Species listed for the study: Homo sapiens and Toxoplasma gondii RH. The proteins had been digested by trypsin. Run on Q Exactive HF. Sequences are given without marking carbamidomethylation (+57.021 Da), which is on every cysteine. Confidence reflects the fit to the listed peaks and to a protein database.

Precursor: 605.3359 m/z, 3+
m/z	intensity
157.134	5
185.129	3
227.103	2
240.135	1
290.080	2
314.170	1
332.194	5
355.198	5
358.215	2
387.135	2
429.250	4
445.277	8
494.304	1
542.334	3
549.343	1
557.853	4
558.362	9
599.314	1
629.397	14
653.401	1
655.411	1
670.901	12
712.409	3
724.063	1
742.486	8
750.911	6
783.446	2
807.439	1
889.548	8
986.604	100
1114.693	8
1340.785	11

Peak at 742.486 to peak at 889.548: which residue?
Observed difference: 147.062. Matching residue: phenylalanine (F). Residue mass: 147.068.

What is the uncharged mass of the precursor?
1812.986 Da, obtained as 3 × (m/z − 1.00728).

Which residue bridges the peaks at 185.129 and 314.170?
For a gap of 129.041, the match is glutamate (E), with residue mass 129.043.

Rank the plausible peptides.
ALECPEKPFLAILGGAK
Posterior probability: 99%

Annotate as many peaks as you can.
157.134 a2 | 185.129 b2 | 227.103 int PE | 290.080 int EC | 314.170 b3 | 332.194 y4 | 355.198 int PEK | 358.215 int PFL | 387.135 int ECP | 429.250 int PFLA | 445.277 y5 | 542.334 int PFLAI | 549.343 y11-NH3²⁺ | 557.853 y11²⁺ | 558.362 y6 | 629.397 y7 | 670.901 y13²⁺ | 742.486 y8 | 750.911 y14²⁺ | 889.548 y9 | 986.604 y10 | 1114.693 y11 | 1340.785 y13

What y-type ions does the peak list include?
y4, y5, y6, y7, y8, y9, y10, y11, y13 and y14.

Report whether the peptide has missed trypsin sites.
It has none.

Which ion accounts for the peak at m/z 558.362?
m/z 558.362 = y6; the last 6 residues (ILGGAK), charge 1+.